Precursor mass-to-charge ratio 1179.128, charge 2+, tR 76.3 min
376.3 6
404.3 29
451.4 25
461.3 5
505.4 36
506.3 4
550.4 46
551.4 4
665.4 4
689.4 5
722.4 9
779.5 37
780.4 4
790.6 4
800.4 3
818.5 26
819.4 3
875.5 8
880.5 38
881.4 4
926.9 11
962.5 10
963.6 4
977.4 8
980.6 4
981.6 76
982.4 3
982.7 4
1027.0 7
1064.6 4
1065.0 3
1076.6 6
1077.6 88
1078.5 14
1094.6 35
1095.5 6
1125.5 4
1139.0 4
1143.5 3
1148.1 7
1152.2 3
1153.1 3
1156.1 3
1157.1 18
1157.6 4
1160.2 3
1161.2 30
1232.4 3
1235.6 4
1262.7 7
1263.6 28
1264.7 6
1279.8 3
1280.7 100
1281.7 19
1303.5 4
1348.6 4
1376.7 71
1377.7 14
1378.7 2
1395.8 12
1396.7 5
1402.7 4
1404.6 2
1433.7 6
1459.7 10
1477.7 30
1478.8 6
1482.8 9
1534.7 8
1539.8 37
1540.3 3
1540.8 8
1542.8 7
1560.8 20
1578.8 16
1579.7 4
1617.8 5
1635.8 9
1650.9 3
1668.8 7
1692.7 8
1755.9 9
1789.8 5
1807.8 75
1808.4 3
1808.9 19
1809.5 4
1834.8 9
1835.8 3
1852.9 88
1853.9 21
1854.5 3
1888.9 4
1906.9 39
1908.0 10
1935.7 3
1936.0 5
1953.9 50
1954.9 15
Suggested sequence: (+304.21)-VTPSEGSDWLTTGGDVK(+304.21) (confidence 99%)
Molecular formula: C91[13C]14H167N21[15N]4O35; Species: Streptomyces formicae
Marked peaks: 451.4 = y1 +K(+304.21), 550.4 = y2 +V, 665.4 = y3 +D, 722.4 = y4 +G, 779.5 = y5 +G, 880.5 = y6 +T, 981.6 = y7 +T, 1094.6 = y8 +L, 1280.7 = y9 +W, 1395.8 = y10 +D, 1482.8 = y11 +S, 1539.8 = y12 +G, 1668.8 = y13 +E, 1755.9 = y14 +S, 1852.9 = y15 +P, 926.9 = y15 2+, 1953.9 = y16 +T, 977.4 = y16 2+, 404.3 = b1 +(+304.21)-V, 505.4 = b2 +T, 689.4 = b4 +PS, 818.5 = b5 +E, 875.5 = b6 +G, 962.5 = b7 +S, 1077.6 = b8 +D, 1263.6 = b9 +W, 1376.7 = b10 +L, 1477.7 = b11 +T, 1578.8 = b12 +T, 1635.8 = b13 +G, 1692.7 = b14 +G, 1807.8 = b15 +D, 1906.9 = b16 +V, 1076.6 = y8-H2O, 1262.7 = y9-H2O, 1650.9 = y13-H2O, 1834.8 = y15-H2O, 1936.0 = y16-H2O, 1459.7 = b11-H2O, 1560.8 = b12-H2O, 1617.8 = b13-H2O, 1789.8 = b15-H2O, 1888.9 = b16-H2O, 376.3 = a1, 790.6 = a5, 1235.6 = a9, 506.3 = b2 13C, 551.4 = y2 13C, 780.4 = y5 13C, 819.4 = b5 13C, 881.4 = y6 13C, 1078.5 = b8 13C, 1095.5 = y8 13C, 1264.7 = b9 13C, 1281.7 = y9 13C, 1396.7 = y10 13C, 1478.8 = b11 13C, 1579.7 = b12 13C, 1835.8 = y15-H2O 13C, 1853.9 = y15 13C, 1908.0 = b16 13C, 1954.9 = y16 13C

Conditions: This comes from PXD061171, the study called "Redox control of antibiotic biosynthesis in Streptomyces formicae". The sample was sourced from Streptomyces formicae. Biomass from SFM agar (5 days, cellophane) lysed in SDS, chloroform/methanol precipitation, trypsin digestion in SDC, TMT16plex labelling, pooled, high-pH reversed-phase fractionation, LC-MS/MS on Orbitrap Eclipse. Conditions of this sample: material: whole-cell biomass; medium: SFM agar; time: 5 days growth. The digest was prepared with trypsin. Acquired on Orbitrap Eclipse with CID. MS2 resolution: low (0.5 m/z tolerance).